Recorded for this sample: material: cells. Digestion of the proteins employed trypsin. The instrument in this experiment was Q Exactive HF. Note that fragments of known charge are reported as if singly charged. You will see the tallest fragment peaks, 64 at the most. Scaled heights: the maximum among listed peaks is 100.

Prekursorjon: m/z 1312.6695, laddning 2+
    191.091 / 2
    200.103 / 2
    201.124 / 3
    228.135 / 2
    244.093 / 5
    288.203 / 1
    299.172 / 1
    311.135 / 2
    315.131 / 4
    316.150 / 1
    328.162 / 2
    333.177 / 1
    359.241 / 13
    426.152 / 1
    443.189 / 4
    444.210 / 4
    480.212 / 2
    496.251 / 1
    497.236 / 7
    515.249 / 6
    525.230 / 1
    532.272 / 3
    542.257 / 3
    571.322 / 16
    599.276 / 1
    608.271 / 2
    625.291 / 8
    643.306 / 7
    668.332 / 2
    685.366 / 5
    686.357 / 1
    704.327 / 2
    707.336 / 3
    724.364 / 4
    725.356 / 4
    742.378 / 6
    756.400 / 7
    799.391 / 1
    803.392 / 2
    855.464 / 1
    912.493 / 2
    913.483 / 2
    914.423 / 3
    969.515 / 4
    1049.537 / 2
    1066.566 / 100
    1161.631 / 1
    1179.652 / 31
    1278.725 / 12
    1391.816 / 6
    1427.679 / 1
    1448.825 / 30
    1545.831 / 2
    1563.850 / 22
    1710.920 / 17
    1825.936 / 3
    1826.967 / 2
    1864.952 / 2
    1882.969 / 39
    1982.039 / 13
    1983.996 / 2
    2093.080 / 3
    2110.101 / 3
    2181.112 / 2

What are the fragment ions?
y2 +LR (288.203); y3 +A (359.241); y5 +PD (571.322); y6 +N (685.366); y7 +A (756.400); y8 +V (855.464); y9 +G (912.493); y10 +G (969.515); y11 +P (1066.566); y12 +L (1179.652); y13 +V (1278.725); y14 +L (1391.816); y15 +G (1448.825); y16 +D (1563.850); y17 +F (1710.920); y18 +D (1825.936); y18++ (913.483); y19 +G (1882.969); y20 +V (1982.039); y21 +Q (2110.101); y22 +A (2181.112); b2 +TV (201.124); b3 +D (316.150); b4 +Q (444.210); b5 +A (515.249); b6 +Q (643.306); b7 +V (742.378); b8 +G (799.391); b9 +D (914.423); y6-NH3 (668.332); y11-NH3 (1049.537); y12-H2O (1161.631); y16-H2O (1545.831); y19-H2O (1864.952); y21-NH3 (2093.080); b5-H2O (497.236); b6-H2O (625.291); b7-H2O (724.364); b7-NH3 (725.356); b14-H2O (1427.679); int(QA) (200.103); int(QV) (228.135); int(DQ) (244.093); int(AQV) (299.172); int(DQA) (315.131); int(QAQ) (328.162); int(DQAQ) (443.189); int(PGGVAN) (496.251)

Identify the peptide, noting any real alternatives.
TVDQAQVGDFDGLVLPGGVANPDALR (very high, 99%)

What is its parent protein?
Cysteine protease YraA (yraA1, A0ABY3YVX8), residues 58 to 83.

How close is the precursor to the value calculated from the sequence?
Calculated m/z 1312.6694 implies an error of +0.1 ppm.

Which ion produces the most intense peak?
The annotation at m/z 1066.566 is y11, which stands for the last 11 residues (PGGVANPDALR), charge 1+.

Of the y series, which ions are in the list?
y2, y3, y5, y6, y7, y8, y9, y10, y11, y12, y13, y14, y15, y16, y17, y18, y19, y20, y21 and y22.